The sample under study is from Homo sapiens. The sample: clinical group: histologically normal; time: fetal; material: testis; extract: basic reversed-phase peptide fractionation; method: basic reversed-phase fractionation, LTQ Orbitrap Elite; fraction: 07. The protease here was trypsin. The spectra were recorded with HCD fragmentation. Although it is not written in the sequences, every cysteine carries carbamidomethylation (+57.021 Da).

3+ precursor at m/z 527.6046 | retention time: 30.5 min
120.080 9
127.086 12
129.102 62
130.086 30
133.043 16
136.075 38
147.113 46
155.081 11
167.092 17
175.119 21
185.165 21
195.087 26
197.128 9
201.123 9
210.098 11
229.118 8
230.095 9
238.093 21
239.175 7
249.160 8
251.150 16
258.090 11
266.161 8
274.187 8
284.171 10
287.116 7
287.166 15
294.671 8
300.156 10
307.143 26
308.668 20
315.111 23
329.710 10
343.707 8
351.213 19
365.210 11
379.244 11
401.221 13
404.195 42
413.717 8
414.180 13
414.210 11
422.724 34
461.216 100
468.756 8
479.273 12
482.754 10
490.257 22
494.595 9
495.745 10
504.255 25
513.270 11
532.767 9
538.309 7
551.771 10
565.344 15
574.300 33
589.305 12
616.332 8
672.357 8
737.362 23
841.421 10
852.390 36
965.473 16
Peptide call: (carb)-GHKLHLDYIGPCK [0.99]
Monoisotopic mass: 1579.7929 Da; Matched intensity: 71%; Bonds covered: 10 of 12; Protein match: SPARC (SPARC, P09486)
Annotated peaks: y1 147.113, y2 307.143, y3 404.195, y4 461.216, y5 574.300, y6 737.362, y7 852.390, y8 965.473, y9++ 551.771, y11++ 672.357, b2 238.093, b4 479.273, b5 616.332, b5++ 308.668, b6++ 365.210, b7++ 422.724, b8++ 504.255, b10++ 589.305, y1-H2O 129.102, y1-NH3 130.086, b5-NH3++ 300.156, b7-H2O++ 413.717, b7-NH3++ 414.210, b8-NH3++ 495.745, a2 210.098, int. GP-CO 127.086, int. GP 155.081, int. LD-CO 201.123, int. LD 229.118, int. PC-CO 230.095, int. LH 251.150, int. PC 258.090, int. HK 266.161, int. GPC 315.111, int. HKL 379.244, Imm-C(cam) 133.043, Imm-Y 136.075